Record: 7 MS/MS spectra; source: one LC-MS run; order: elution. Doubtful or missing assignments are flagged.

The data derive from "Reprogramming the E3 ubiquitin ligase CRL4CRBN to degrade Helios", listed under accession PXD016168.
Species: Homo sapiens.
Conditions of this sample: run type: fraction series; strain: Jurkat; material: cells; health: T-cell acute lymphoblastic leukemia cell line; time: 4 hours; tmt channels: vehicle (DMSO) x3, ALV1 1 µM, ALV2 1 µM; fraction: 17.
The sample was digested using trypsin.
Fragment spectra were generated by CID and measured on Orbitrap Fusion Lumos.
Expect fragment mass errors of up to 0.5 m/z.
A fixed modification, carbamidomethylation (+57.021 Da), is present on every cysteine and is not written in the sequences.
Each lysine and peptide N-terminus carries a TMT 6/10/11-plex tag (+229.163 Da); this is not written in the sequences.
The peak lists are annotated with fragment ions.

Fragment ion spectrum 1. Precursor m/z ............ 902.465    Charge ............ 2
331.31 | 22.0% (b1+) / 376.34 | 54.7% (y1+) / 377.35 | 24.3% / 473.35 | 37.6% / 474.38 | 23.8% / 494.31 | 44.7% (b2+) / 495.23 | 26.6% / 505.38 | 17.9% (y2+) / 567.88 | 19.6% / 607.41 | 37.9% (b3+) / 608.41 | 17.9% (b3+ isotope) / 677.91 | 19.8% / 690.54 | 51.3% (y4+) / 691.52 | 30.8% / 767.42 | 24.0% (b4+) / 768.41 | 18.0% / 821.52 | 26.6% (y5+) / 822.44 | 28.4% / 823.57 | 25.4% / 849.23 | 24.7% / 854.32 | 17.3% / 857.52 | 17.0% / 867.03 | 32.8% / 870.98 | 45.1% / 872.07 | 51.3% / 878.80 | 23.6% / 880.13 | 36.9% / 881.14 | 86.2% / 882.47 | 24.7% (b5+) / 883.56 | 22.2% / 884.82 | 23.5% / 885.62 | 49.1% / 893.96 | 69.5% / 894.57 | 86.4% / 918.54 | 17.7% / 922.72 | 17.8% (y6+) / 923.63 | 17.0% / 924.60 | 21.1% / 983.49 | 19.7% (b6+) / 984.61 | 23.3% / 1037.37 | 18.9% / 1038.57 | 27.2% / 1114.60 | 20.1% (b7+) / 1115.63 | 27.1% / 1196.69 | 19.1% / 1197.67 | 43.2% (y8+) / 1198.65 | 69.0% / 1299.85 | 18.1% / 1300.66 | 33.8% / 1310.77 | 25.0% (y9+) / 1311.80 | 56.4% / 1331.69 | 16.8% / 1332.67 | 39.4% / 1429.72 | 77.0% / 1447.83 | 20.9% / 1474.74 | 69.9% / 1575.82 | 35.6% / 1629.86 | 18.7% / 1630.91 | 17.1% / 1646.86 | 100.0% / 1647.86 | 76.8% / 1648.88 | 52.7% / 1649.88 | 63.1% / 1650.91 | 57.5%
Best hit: TYLCN[Deamidated]TMGQEK
How sure: very likely, 85%
Alternative assignments: TYLCNTMGQEK as its M+1 isotope (long shot, 5%)
A deamidated peptide is hard to tell from a heavier isotope of the unmodified one.
Modifications: deamidation on N5; Chemical formula: C71[13C]8H128N16[15N]2O25S2; Backbone bonds with an ion: 9 of 10; Observed mass: 1802.915 Da

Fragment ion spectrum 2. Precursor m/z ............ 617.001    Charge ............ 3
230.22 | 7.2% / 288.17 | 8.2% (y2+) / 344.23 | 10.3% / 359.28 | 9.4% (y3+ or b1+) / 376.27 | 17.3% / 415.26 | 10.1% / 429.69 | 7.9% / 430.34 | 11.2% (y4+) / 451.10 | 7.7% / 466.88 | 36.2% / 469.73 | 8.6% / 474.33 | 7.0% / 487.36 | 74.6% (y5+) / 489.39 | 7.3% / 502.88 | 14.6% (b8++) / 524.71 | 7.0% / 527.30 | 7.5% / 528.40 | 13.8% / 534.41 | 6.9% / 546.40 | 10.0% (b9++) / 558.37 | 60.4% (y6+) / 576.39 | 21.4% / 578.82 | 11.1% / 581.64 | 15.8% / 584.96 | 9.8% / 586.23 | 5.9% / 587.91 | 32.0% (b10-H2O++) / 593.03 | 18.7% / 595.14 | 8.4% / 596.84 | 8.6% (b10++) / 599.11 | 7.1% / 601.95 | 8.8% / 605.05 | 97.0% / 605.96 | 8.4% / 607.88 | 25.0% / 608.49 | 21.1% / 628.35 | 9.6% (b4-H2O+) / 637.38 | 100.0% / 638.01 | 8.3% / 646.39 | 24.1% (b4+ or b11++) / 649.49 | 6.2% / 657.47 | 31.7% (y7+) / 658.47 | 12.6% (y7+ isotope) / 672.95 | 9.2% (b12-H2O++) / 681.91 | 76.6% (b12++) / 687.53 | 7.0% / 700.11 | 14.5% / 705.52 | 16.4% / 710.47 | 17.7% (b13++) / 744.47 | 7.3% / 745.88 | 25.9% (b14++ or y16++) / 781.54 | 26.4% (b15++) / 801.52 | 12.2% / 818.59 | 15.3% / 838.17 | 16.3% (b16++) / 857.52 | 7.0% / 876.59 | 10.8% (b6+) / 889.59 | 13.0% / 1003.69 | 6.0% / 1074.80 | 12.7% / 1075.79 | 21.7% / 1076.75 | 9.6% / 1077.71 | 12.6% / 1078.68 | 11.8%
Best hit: ELSSTEAGSTVAGAALR
How sure: near certain, 99%
Modifications: only the fixed ones; Chemical formula: C74[13C]4H134N21[15N]O29; Backbone bonds with an ion: 9 of 16; Observed mass: 1847.981 Da

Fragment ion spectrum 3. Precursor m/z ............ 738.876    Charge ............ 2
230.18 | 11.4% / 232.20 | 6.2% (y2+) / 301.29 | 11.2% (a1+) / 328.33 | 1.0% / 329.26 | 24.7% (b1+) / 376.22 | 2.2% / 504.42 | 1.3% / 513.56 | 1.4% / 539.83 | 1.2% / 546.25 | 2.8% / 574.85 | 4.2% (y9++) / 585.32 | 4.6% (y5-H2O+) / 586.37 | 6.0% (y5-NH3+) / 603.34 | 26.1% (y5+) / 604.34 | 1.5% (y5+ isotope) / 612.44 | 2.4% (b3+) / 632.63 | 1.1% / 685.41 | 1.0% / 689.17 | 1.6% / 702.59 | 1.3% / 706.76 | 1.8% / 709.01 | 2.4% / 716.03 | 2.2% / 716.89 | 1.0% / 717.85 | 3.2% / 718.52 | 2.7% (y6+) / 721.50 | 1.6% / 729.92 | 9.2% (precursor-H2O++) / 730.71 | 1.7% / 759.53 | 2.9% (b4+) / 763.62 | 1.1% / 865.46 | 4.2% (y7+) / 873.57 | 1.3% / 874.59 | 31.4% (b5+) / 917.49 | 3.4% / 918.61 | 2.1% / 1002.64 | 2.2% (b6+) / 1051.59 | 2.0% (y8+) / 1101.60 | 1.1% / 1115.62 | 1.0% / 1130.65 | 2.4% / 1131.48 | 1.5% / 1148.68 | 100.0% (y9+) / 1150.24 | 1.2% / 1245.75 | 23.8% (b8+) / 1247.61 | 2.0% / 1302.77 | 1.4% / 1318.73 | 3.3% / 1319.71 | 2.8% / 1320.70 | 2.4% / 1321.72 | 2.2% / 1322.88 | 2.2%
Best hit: VPWFDQQN[Deamidated]GR
How sure: near certain, 98%
Modifications: deamidation on N8; Chemical formula: C64[13C]4H98N17[15N]O19; Backbone bonds with an ion: 7 of 9; Observed mass: 1475.737 Da

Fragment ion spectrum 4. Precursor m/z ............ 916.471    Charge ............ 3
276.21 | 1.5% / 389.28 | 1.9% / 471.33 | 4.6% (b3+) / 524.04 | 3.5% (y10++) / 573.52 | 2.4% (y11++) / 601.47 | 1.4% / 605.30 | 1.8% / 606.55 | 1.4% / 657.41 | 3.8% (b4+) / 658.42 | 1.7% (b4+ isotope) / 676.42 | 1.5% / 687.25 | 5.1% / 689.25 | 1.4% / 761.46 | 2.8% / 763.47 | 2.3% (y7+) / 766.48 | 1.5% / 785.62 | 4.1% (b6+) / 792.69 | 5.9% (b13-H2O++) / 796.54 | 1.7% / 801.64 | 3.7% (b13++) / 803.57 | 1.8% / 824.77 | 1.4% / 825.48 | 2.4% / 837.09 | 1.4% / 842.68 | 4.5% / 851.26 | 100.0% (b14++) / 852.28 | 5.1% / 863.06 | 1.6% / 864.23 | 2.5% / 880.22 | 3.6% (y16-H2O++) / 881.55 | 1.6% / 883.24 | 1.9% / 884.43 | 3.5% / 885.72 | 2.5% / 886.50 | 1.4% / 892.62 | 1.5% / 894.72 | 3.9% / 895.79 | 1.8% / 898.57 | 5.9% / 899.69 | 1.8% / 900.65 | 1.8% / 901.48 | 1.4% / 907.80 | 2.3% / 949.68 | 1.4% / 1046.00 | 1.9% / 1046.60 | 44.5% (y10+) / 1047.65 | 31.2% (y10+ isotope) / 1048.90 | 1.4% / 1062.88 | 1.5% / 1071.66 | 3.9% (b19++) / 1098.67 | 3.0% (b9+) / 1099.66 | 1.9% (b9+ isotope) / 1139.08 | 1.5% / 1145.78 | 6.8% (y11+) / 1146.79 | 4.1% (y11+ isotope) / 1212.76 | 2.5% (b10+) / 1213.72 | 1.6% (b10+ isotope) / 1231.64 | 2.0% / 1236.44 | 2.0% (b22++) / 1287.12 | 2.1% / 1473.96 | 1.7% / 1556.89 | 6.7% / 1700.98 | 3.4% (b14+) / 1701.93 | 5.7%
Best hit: AAVWGAQGQNCTQVPVSSASELTR as its M+1 isotope
How sure: toss-up, 50%
Alternative assignments: AAVWGAQGQN[Deamidated]CTQVPVSSASELTR (long shot, 20%); AAVWGAQGQNCTQ[Deamidated]VPVSSASELTR (long shot, 5%); AAVWGAQGQ[Deamidated]NCTQVPVSSASELTR (long shot, 5%)
A deamidated peptide is hard to tell from a heavier isotope of the unmodified one.
Observed mass: 2746.391 Da (M+1 peak)

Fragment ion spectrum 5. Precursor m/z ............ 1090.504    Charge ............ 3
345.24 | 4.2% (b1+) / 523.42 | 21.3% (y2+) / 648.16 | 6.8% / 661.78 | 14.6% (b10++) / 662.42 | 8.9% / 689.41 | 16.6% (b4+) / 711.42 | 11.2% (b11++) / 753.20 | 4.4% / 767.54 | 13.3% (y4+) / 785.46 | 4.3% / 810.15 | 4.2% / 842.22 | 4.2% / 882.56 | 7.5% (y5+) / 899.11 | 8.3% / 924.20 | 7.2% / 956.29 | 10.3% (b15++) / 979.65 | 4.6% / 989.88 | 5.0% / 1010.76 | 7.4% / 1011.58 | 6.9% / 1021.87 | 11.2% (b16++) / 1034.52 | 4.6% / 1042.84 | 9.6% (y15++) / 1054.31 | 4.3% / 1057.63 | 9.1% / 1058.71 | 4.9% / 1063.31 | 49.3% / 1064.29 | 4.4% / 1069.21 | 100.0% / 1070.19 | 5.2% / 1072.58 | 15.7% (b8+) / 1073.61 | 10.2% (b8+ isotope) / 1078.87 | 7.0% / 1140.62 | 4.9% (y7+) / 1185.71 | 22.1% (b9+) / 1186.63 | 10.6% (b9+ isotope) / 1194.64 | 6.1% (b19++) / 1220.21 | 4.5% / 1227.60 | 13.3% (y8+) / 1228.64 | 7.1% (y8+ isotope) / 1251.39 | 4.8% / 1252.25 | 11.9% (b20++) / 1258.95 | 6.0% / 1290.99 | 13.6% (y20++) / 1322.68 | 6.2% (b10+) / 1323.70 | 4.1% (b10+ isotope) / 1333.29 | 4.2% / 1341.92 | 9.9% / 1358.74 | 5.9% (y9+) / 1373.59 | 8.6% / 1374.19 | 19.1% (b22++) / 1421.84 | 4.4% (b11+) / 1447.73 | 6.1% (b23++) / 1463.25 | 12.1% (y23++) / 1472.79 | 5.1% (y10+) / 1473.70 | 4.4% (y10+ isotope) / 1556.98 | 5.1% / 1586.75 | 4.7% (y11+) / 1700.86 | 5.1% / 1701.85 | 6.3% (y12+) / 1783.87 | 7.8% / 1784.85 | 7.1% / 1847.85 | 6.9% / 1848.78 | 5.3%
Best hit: DGTWPSAQLHVM[Oxidation]N[Deamidated]NNMSEEDEDFK
How sure: toss-up, 40%
Alternative assignments: DGTWPSAQLHVM[Oxidation]NNN[Deamidated]MSEEDEDFK (long shot, 20%); DGTWPSAQLHVM[Oxidation]NNNMSEEDEDFK as its M+1 isotope (long shot, 20%); DGTWPSAQLHVM[Oxidation]NN[Deamidated]NMSEEDEDFK (long shot, 10%)
A deamidated peptide is hard to tell from a heavier isotope of the unmodified one.
Observed mass: 3268.490 Da

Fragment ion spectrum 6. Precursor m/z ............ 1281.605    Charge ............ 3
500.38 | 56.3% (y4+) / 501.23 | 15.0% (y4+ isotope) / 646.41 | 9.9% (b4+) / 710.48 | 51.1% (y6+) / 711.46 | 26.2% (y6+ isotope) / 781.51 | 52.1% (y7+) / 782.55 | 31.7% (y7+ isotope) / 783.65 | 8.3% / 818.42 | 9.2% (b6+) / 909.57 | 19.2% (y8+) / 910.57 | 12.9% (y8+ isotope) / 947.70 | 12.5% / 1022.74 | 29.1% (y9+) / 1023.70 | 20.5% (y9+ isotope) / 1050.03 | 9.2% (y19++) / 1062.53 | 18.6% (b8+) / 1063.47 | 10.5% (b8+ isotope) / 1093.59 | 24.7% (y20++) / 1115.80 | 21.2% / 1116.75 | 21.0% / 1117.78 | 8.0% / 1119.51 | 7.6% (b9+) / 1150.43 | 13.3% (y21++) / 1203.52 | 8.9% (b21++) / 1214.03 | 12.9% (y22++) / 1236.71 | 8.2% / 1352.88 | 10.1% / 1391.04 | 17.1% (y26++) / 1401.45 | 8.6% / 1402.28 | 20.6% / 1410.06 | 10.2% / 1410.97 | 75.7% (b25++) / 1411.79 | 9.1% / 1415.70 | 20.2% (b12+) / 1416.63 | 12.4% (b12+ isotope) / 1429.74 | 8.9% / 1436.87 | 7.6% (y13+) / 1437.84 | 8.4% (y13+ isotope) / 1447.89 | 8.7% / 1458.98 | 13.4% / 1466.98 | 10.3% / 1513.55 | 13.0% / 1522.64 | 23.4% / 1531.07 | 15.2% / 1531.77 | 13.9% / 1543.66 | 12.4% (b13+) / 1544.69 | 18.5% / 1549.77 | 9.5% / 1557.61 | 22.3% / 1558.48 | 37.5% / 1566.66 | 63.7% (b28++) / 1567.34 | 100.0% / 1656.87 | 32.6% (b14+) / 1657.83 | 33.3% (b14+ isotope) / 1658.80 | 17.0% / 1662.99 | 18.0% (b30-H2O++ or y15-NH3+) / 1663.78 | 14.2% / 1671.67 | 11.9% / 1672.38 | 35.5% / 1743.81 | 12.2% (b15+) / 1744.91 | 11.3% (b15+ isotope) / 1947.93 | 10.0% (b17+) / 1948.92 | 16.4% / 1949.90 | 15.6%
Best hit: EDGDGDEDGPAQQLSGFNTN[Deamidated]QSNNVLQAPLPPMR as its M+1 isotope
How sure: long shot, 25%
Alternative assignments: EDGDGDEDGPAQQLSGFN[Deamidated]TNQSNNVLQAPLPPMR as its M+1 isotope (long shot, 20%); EDGDGDEDGPAQQLSGFNTNQSNN[Deamidated]VLQAPLPPMR as its M+1 isotope (long shot, 20%); EDGDGDEDGPAQQLSGFNTNQ[Deamidated]SNNVLQAPLPPMR as its M+1 isotope (long shot, 10%)
Observed mass: 3841.793 Da (M+1 peak)

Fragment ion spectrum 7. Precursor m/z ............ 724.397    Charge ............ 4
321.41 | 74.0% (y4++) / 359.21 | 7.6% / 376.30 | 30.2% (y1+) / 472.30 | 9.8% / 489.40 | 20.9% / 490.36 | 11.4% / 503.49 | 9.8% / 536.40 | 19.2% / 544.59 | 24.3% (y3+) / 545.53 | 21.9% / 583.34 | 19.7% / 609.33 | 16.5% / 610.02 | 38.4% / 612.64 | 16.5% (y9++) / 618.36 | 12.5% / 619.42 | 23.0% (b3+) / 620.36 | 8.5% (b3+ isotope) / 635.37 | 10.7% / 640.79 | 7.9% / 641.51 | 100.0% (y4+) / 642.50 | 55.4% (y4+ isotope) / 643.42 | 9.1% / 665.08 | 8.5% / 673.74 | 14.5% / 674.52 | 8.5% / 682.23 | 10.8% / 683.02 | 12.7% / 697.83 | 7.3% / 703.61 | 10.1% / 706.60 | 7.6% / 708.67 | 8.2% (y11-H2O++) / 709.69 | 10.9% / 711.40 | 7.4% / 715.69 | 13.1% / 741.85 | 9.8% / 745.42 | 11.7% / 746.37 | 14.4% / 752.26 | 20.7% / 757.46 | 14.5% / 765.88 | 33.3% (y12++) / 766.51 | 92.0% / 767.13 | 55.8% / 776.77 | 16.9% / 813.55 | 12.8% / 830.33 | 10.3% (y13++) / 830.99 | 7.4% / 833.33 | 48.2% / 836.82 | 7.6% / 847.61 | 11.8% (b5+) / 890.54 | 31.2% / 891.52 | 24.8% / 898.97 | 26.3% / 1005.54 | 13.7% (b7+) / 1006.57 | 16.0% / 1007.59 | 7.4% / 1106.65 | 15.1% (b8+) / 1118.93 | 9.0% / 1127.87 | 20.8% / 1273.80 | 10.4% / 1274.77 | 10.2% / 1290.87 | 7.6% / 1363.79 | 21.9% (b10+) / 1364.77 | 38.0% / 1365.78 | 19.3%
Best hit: FELPMGTTEQPPLPQQTQPPAK as its M+1 isotope
How sure: very likely, 85%
Modifications: only the fixed ones; Chemical formula: C125[13C]8H211N29[15N]2O38S; Backbone bonds with an ion: 10 of 21; Observed mass: 2893.559 Da (M+1 peak)